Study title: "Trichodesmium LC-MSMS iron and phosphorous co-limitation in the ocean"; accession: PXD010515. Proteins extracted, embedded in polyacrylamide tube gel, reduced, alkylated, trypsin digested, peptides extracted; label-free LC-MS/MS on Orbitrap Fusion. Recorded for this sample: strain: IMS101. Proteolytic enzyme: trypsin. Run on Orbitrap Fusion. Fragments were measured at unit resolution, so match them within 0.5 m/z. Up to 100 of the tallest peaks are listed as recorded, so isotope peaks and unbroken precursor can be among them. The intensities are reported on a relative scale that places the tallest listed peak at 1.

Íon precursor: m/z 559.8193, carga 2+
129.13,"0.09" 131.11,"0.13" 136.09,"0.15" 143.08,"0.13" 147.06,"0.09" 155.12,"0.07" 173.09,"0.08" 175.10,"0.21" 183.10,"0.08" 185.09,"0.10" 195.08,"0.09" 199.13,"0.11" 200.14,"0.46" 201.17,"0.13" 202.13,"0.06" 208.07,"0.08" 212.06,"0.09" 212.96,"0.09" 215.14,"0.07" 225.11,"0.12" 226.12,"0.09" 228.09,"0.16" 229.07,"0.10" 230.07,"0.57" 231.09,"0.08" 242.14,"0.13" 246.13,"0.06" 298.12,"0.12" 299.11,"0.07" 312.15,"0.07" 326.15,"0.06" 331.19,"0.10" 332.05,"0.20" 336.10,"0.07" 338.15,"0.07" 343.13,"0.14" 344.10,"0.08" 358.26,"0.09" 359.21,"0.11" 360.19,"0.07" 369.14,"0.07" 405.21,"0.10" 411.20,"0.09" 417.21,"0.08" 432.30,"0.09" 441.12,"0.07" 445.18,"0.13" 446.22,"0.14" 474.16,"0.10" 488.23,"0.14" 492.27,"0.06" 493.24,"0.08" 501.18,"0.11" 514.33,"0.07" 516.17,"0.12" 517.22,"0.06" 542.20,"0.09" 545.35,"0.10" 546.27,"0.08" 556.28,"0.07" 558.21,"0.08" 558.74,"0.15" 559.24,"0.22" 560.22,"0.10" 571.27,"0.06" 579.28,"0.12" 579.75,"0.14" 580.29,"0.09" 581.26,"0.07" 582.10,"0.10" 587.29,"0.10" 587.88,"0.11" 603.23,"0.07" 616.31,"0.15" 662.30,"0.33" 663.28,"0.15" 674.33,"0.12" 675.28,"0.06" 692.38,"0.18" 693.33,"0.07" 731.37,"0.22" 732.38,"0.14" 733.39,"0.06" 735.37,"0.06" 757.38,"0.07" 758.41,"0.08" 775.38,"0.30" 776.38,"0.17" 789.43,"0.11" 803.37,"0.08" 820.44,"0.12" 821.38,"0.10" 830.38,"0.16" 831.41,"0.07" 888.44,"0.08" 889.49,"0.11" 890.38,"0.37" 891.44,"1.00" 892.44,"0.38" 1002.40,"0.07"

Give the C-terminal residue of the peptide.
Arginine (R)

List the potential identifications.
* VQAQGSFLLR, probability 0.95

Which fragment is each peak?
175.10 -> y1; 200.14 -> a2; 228.09 -> b2; 571.27 -> b6; 692.38 -> y6; 693.33 -> y6 M+1; 820.44 -> y7; 891.44 -> y8; 892.44 -> y8 M+1

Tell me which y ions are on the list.
y1, y6, y7 and y8.

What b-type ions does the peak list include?
b2 and b6.